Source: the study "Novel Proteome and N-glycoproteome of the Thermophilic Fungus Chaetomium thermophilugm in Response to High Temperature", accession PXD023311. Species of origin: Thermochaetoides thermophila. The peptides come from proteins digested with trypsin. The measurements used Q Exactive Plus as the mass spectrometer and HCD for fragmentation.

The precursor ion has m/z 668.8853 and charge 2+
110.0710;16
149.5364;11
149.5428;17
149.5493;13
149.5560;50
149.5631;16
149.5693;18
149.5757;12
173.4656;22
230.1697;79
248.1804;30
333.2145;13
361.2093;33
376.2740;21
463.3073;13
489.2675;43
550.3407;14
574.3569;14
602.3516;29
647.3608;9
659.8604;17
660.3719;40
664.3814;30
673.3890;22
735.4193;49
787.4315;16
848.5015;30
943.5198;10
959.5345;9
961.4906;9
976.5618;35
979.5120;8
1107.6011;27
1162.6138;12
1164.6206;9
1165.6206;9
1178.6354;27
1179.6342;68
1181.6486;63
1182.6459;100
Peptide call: [+229.1629]-MQIANSSK[+229.1629]
Chance of being right: 0.99
Runners-up: none found
Error: -1.9 ppm
Intensity explained: 48%
Backbone bonds with an ion: 7 of 7
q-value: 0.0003
Protein: Autophagy-related protein 9 (CTHT_0048320, G0SAZ3)
Residues: 1150-1157
Taxon: Chaetomium thermophilum
Order not fixed by the main ion series: none
Marked peaks:
230.1697: whole tag
333.2145: a(1)
361.2093: b(1)
376.2740: y(1)
463.3073: y(2)
489.2675: b(2)
550.3407: y(3)
574.3569: a(3)
602.3516: b(3)
647.3608: y(4)-NH3
660.3719: precursor-NH3++
664.3814: y(4)
673.3890: b(4)
735.4193: y(5)
787.4315: b(5)
848.5015: y(6)
959.5345: y(7)-NH3
961.4906: b(7)
976.5618: y(7)